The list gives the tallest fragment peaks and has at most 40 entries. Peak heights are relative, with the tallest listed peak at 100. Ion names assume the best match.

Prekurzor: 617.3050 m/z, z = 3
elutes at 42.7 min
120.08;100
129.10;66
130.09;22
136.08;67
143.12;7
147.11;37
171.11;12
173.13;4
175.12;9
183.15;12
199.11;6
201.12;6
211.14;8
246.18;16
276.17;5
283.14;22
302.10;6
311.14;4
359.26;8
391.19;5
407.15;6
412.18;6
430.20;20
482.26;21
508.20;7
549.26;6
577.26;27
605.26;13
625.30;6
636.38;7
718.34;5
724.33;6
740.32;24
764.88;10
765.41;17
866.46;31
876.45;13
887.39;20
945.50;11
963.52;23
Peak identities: [(147.11, "y1"), (246.18, "y2"), (359.26, "y3"), (636.38, "y5"), (765.41, "y6"), (866.46, "y7"), (963.52, "y8"), (482.26, "y8^2"), (311.14, "b2"), (625.30, "b5"), (740.32, "b6"), (887.39, "b7"), (129.10, "y1-H2O"), (130.09, "y1-NH3"), (945.50, "y8-H2O"), (283.14, "a2"), (171.11, "PT-CO internal"), (199.11, "PT internal"), (276.17, "FK internal"), (302.10, "GED internal"), (407.15, "ENY internal"), (605.26, "PTENY internal"), (718.34, "PTENYI internal"), (120.08, "F immonium"), (136.08, "Y immonium")]
Match: YFKGEDFPTENYIVK
Reliability: 0.99
Molecular formula: C88H124N18O26; Theoretical neutral mass: 1848.8934 Da; Mass error: -0.1 ppm; Measured neutral mass: 1848.893 Da

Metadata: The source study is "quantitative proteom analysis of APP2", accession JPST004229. This sample is of Arabidopsis thaliana origin. Proteolysis was carried out with trypsin. Note that the data were acquired on Orbitrap Exploris 480 with HCD fragmentation.